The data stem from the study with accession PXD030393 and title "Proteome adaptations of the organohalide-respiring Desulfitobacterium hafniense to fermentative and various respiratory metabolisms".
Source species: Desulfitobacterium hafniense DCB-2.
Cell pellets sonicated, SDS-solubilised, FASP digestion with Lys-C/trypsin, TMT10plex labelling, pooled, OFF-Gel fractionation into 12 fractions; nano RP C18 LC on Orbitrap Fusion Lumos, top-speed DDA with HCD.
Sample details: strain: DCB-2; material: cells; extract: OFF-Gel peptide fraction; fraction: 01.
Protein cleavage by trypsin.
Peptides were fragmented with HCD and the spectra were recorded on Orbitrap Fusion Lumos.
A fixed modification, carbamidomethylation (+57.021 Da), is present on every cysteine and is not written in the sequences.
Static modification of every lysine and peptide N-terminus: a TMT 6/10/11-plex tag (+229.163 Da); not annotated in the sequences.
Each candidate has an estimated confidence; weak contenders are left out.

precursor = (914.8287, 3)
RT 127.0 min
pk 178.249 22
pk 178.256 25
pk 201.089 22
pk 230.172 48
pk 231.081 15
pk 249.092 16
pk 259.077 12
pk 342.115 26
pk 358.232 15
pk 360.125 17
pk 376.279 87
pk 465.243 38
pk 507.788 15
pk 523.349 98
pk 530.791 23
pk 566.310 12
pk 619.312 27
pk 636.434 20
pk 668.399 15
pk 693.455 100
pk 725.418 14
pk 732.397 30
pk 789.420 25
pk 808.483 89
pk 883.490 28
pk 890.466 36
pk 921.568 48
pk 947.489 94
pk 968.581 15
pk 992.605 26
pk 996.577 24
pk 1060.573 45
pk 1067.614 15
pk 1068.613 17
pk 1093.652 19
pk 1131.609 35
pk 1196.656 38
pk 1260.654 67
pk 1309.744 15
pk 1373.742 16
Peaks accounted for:
693.455  y4+
523.349  y2+
947.489  b7+
808.483  y5+
376.279  y1+
1260.654  b10+
921.568  y6+
230.172  cleaved tag
1060.573  b8+
1196.656  b10-CH4SO+
890.466  b6+
1131.609  b9+
732.397  b4+
883.490  b7-CH4SO+
619.312  b3+
992.605  y7+
789.420  b5+
996.577  b8-CH4SO+
201.089  internal-AE
636.434  y3+
1093.652  y8+
1068.613  b9-CH4SO+ 13C
1373.742  b11+
249.092  internal-M[+15.9949]T
358.232  b1+
1067.614  b9-CH4SO+
668.399  b4-CH4SO+
231.081  internal-M[+15.9949]T-H2O
1309.744  b11-CH4SO+
725.418  b5-CH4SO+
Assignment: QM[+15.9949]NLGTGIAEIEM[+15.9949]TAIDGLFK - secure, 99%
Formula: C114[13C]8H202N26[15N]2O38S2
Share of listed intensity explained: 85%
Bond coverage: 18 of 20
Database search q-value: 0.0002
From protein: Stage IV sporulation protein A (Dhaf_3378, B8G2P6)
Position in protein: 301-321
Measured neutral mass: 2741.464 Da